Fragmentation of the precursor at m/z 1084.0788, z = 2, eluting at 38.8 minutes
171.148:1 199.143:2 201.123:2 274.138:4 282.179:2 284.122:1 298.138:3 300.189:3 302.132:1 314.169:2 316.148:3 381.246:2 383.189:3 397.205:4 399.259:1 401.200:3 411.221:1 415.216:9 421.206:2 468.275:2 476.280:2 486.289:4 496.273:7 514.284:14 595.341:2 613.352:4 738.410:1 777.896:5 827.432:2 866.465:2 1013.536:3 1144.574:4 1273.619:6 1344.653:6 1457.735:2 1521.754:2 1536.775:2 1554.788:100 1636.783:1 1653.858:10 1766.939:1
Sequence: VVDSLVPLAEMFQYVSTLR 99%
Modifications: none; Calculated monoisotopic mass: 2166.1395 Da; Precursor mass error: +1.6 ppm; Backbone bonds with an ion: 13 of 18; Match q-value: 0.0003; Precursor neutral mass: 2166.143 Da; Residues the ladder does not order: Y14-V15, S16-R19
Peaks accounted for: y4 = 476.280; y6 = 738.410; y7 = 866.465; y8 = 1013.536; y9 = 1144.574; y10 = 1273.619; y11 = 1344.653; y12 = 1457.735; y13 = 1554.788; y13++ = 777.896; y14 = 1653.858; y14++ = 827.432; y15 = 1766.939; b2 = 199.143; b3 = 314.169; b4 = 401.200; b5 = 514.284; b6 = 613.352; y13-H2O = 1536.775; b4-H2O = 383.189; b5-H2O = 496.273; b6-H2O = 595.341; a2 = 171.148; a5 = 486.289; internal SL = 201.123; internal PLA = 282.179; internal VDS-H2O = 284.122; internal DSL-H2O = 298.138; internal SLV = 300.189; internal VDS = 302.132; internal DSL = 316.148; internal VPLA = 381.246; internal PLAE = 411.221; internal VDSL = 415.216

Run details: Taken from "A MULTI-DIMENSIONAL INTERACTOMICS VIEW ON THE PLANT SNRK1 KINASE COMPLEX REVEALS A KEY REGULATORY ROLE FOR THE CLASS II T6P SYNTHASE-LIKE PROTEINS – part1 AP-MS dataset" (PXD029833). The sample comes from Arabidopsis thaliana. Enzyme: trypsin.